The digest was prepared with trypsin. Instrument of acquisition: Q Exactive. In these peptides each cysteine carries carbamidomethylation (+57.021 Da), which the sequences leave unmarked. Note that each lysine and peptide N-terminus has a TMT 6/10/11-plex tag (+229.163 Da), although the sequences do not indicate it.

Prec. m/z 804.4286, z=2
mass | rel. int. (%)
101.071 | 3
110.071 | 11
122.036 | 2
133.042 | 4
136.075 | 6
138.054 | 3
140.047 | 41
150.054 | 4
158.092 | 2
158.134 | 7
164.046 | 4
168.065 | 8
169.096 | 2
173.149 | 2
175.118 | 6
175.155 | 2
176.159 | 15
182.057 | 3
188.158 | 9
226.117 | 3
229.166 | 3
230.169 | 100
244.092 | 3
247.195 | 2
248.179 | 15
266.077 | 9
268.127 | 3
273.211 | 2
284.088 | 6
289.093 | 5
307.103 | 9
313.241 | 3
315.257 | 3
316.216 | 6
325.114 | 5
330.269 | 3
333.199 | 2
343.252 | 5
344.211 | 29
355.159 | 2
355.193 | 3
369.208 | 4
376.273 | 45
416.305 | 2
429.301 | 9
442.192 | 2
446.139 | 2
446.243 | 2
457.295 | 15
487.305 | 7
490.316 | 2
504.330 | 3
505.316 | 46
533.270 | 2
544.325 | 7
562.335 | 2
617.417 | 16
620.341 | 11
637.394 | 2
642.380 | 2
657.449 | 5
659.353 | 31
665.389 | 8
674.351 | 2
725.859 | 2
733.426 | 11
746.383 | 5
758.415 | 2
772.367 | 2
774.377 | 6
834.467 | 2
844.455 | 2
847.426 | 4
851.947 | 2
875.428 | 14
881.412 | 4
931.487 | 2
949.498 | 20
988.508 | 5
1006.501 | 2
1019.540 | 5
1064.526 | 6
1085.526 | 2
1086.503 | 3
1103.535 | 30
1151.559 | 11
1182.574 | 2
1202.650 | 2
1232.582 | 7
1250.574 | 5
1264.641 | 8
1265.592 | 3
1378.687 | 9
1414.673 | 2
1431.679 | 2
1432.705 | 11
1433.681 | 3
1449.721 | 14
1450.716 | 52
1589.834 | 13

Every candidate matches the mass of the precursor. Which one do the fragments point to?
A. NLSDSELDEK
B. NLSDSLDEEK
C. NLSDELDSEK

Pick A, NLSDSELDEK.

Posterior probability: 99%
Annotation: tag ion = 230.169 | a1 = 316.216 | b1 = 344.211 | y1 = 376.273 | a2 = 429.301 | b2 = 457.295 | y2-H2O = 487.305 | y2 = 505.316 | b3 = 544.325 | y3 = 620.341 | b4 = 659.353 | y4 = 733.426 | b5 = 746.383 | y5-H2O = 844.455 | a6 = 847.426 | b6 = 875.428 | y6-H2O = 931.487 | y6 = 949.498 | b7 = 988.508 | y7 = 1064.526 | b8-H2O = 1085.526 | b8-NH3 = 1086.503 | b8 = 1103.535 | y8 = 1151.559 | b9 = 1232.582 | y9 = 1264.641